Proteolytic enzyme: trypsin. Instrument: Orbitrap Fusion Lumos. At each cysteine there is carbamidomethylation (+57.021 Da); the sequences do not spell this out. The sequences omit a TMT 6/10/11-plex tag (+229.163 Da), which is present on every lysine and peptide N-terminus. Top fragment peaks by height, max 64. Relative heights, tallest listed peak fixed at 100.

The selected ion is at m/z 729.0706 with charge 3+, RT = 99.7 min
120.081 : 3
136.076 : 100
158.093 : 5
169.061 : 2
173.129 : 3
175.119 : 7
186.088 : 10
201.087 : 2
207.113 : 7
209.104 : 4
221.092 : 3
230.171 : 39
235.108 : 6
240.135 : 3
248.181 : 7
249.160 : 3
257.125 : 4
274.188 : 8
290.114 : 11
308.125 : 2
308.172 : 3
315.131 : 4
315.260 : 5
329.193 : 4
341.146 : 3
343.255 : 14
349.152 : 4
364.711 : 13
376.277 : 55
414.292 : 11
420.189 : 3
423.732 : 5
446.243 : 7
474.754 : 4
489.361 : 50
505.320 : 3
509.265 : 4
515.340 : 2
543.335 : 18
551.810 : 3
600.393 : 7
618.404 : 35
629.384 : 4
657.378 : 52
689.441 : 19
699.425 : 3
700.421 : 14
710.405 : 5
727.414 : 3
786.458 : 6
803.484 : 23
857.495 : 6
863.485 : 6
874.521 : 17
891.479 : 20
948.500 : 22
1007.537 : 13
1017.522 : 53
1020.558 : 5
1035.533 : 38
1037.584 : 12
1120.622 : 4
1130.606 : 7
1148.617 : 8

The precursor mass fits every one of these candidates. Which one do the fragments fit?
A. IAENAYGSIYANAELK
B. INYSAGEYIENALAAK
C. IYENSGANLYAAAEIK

Which one? A, IAENAYGSIYANAELK.

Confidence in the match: 99%
Explained peaks:
- 136.076: immonium Y
- 158.093: int. NA-28
- 186.088: int. NA
- 201.087: int. AE
- 207.113: int. AY-28
- 221.092: int. YG
- 230.171: whole tag
- 235.108: int. AY
- 257.125: int. ANA
- 290.114: int. YGS-18
- 308.125: int. YGS
- 315.131: int. AEN
- 315.260: a1
- 343.255: b1
- 349.152: int. NAY
- 376.277: y1
- 414.292: b2
- 420.189: int. YANA
- 489.361: y2
- 515.340: a3
- 543.335: b3
- 600.393: y3-18
- 618.404: y3
- 629.384: a4
- 657.378: b4
- 689.441: y4
- 710.405: b5-18
- 786.458: y5-17
- 803.484: y5
- 857.495: y6-17
- 863.485: a6
- 874.521: y6
- 891.479: b6
- 948.500: b7
- 1007.537: a8
- 1017.522: b8-18
- 1020.558: y7-17
- 1035.533: b8
- 1037.584: y7
- 1120.622: a9
- 1130.606: b9-18
- 1148.617: b9